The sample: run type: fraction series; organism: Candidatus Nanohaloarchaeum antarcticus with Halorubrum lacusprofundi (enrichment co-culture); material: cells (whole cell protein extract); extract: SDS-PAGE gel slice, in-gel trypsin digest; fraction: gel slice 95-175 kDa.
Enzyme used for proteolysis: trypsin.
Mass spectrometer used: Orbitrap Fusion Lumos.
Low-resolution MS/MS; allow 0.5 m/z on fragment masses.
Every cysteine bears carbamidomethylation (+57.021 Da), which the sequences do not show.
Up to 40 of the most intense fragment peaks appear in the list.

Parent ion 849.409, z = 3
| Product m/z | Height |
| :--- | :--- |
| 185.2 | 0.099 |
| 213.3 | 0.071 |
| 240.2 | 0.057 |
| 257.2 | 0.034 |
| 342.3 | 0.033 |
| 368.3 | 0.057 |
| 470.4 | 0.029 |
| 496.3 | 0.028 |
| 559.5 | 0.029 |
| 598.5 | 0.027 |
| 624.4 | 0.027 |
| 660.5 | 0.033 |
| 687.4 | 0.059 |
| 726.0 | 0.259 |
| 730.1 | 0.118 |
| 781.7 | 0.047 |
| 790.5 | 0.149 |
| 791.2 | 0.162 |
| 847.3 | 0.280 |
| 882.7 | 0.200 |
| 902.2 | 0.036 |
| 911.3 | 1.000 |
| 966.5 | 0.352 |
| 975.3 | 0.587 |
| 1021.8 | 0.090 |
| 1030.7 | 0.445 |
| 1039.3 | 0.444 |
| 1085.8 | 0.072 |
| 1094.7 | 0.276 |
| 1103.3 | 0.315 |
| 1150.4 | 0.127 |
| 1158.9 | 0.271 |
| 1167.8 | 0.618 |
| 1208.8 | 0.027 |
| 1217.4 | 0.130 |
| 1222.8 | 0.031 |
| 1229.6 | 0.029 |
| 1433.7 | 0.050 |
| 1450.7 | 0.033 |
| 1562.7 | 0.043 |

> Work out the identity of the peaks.
- 911.3: y16++
- 1167.8: y20++
- 975.3: y17++
- 1039.3: y18++
- 1103.3: y19++
- 847.3: y14++
- 1158.9: y20-H2O++ or y20-NH3++
- 726.0: y12++
- 882.7: y15++
- 790.5: y13++
- 1217.4: y21++
- 730.1: y19-H2O+++ or y19-NH3+++
- 185.2: a2
- 213.3: b2
- 1433.7: y12-NH3
- 1562.7: y13-NH3
- 660.5: y5
- 1450.7: y12
- 342.3: b3
- 1229.6: y10-NH3
- 470.4: b4
- 598.5: b5

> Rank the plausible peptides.
- IVEQQQGAIEGFEEQAEAERER (confidence 99%)

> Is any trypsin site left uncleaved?
Missed cleavage count: 1; located after R20.